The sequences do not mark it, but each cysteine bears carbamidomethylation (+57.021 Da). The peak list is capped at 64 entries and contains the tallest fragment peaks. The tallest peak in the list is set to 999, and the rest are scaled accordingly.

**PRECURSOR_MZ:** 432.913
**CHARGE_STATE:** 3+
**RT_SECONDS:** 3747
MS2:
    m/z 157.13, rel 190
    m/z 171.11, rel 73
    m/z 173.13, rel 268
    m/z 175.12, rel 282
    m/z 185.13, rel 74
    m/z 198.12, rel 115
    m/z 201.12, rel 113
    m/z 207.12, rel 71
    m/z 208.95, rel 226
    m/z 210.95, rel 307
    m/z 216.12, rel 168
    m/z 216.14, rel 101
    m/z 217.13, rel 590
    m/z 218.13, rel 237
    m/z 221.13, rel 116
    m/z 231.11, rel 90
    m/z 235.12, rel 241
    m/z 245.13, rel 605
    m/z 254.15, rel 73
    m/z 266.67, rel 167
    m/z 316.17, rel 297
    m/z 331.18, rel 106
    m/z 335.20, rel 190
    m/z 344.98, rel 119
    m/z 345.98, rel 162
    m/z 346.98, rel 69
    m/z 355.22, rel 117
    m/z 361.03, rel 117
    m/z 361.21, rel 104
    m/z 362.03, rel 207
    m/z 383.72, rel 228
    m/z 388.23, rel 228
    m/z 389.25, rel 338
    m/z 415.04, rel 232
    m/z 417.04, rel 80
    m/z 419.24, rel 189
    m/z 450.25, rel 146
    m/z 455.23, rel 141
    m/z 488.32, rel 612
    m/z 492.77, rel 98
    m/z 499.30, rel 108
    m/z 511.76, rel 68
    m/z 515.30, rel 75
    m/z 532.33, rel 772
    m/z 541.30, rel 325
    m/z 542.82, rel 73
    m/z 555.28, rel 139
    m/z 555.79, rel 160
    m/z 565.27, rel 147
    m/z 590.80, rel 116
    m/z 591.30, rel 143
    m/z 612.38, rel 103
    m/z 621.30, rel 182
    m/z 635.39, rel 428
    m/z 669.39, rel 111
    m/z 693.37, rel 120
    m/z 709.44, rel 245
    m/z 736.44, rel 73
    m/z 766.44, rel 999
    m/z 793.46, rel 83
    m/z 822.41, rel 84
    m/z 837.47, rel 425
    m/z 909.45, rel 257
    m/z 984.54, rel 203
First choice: SKPFAPHPLFR (99%)
Chemical formula: C63H93N17O13 | Monoisotopic mass: 1295.7139 Da | Intensity explained: 34% | Bond coverage: 7 of 10 | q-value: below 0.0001 | From protein: CTP synthase (pyrG, O67353) | Taxon: Aquifex aeolicus | Measured neutral mass: 1295.717 Da | Residues whose order the peaks leave open: S1-K2, P8-F10
Ion assignments: 175.12 (y1), 532.33 (y4), 266.67 (y4^2), 669.39 (y5), 335.20 (y5^2), 766.44 (y6), 383.72 (y6^2), 837.47 (y7), 419.24 (y7^2), 984.54 (y8), 492.77 (y8^2), 541.30 (y9^2), 216.14 (b2), 515.30 (y4-NH3), 198.12 (b2-H2O), 316.17 (PFA internal)
Apparently also in the isolation window: LASLSEKDFQR, charge 3, m/z 431.90; its peaks: 185.13 (b2), 450.25 (y3), 565.27 (y4), 693.37 (y5), 822.41 (y6), 909.45 (y7)

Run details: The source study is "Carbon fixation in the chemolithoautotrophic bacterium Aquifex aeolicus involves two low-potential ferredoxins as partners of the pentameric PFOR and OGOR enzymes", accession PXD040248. The origin of the sample is Aquifex aeolicus. For digestion, trypsin was used. Mass spectrometer Q Exactive, fragmentation HCD.